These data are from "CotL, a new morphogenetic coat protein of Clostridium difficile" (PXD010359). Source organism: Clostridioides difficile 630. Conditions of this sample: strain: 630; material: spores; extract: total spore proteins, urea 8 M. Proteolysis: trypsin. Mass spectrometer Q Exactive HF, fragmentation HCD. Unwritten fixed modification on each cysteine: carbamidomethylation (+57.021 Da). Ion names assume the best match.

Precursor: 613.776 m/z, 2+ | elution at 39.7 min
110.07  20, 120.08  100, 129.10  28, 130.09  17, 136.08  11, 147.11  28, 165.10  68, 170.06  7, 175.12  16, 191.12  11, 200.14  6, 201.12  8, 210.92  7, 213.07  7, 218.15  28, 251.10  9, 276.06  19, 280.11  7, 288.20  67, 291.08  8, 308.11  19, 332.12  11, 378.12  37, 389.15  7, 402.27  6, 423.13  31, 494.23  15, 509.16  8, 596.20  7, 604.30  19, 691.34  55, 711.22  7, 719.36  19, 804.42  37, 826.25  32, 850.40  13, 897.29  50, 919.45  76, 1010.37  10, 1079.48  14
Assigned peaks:
m/z 175.12: y1 +R
m/z 288.20: y2 +I
m/z 604.30: y5 +NSD
m/z 691.34: y6 +S
m/z 804.42: y7 +L
m/z 919.45: y8 +D
m/z 1079.48: y9 +C
m/z 308.11: b2 +FC
m/z 423.13: b3 +D
m/z 280.11: a2
m/z 201.12: internal LS
m/z 276.06: internal CD
m/z 120.08: F immonium
Proposed peptides:
1. FCDLSNSDIR: confident
Modified residues: only the fixed ones | Molecular formula: C50H79N15O19S | Cleavages seen: 7 of 9 | From protein: Non-specific serine/threonine protein kinase (CD630_29960, Q184I8) | Residues: 98-107 | Protein's organism: Clostridioides difficile | Neutral mass: 1225.537 Da | Residues whose order the peaks leave open: N6-D8